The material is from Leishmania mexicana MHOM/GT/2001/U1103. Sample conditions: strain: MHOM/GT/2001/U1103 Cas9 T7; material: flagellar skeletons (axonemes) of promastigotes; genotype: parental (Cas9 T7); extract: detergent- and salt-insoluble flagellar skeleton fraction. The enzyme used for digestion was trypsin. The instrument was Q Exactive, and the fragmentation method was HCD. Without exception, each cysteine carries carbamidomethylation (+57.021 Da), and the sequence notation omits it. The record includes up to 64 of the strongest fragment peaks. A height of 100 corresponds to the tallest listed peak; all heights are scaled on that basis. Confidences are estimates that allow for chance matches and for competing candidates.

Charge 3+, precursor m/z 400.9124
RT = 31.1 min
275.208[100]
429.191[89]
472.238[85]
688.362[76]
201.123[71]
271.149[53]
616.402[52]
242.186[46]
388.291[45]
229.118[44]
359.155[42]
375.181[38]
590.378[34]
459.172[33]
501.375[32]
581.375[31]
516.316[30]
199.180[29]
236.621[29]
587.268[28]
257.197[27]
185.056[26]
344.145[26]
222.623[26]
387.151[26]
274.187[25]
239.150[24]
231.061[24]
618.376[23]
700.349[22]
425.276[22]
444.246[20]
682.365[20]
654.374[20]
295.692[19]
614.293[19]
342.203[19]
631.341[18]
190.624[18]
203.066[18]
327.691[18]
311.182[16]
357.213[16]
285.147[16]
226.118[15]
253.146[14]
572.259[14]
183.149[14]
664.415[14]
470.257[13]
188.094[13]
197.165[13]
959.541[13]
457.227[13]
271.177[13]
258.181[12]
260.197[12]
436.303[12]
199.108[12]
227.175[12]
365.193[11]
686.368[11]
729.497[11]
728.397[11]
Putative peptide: LKDDIDLIKK (confidence 99%)
Modified residues: none
Share of listed intensity explained: 36%
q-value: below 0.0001
Neutral mass: 1199.715 Da
Matched peaks: 236.621 is b4++, 242.186 is b2+, 257.197 is y2-H2O+, 258.181 is y2-NH3+, 275.208 is y2+, 342.203 is internal IDL, 344.145 is internal DDI, 357.213 is b3+, 359.155 is internal KDD, 388.291 is y3+, 444.246 is a4+, 457.227 is internal DIDL, 459.172 is internal DDID, 472.238 is b4+, 501.375 is y4+, 616.402 is y5+, 700.349 is b6+, 959.541 is y8+